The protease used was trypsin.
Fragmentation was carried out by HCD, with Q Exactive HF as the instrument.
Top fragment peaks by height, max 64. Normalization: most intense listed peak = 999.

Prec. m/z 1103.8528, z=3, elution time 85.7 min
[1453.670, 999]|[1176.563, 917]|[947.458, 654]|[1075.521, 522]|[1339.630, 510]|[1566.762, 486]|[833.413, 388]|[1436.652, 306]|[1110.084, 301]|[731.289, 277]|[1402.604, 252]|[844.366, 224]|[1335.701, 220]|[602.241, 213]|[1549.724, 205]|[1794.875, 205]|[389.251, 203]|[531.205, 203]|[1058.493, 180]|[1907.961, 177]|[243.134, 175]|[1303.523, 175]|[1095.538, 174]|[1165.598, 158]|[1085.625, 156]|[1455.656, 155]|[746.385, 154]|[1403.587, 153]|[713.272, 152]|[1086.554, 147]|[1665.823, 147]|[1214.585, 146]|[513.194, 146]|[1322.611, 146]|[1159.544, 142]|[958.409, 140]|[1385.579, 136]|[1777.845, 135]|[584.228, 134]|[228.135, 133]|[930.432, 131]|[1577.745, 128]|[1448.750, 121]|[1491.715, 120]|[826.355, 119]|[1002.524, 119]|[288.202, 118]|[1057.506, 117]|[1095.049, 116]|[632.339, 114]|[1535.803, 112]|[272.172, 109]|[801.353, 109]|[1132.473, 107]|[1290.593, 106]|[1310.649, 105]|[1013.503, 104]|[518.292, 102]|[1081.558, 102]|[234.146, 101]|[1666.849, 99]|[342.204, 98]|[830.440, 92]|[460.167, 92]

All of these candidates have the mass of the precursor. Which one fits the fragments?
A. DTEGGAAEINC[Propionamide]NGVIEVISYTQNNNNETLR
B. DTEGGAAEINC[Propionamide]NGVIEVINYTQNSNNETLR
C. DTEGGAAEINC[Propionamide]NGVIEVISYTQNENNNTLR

B - DTEGGAAEINC[Propionamide]NGVIEVINYTQNSNNETLR. Count the b and y ions that match: 21 for A, 24 for B and 18 for C.

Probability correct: 90%
Peaks accounted for:
288.202: y2
389.251: y3
518.292: y4
632.339: y5
746.385: y6
833.413: y7
947.458: y8
1075.521: y9
1176.563: y10
1339.630: y11
1453.670: y12
1566.762: y13
1665.823: y14
1794.875: y15
1907.961: y16
460.167: b5
531.205: b6
602.241: b7
731.289: b8
844.366: b9
958.409: b10
1132.473: b11
1303.523: b13
1402.604: b14
930.432: y8-NH3
1057.506: y9-H2O
1058.493: y9-NH3
1159.544: y10-NH3
1322.611: y11-NH3
1436.652: y12-NH3
1549.724: y13-NH3
1777.845: y15-NH3
513.194: b6-H2O
584.228: b7-H2O
713.272: b8-H2O
826.355: b9-H2O
1385.579: b14-NH3
228.135: int(IN)
243.134: int(EI)
342.204: int(VIE)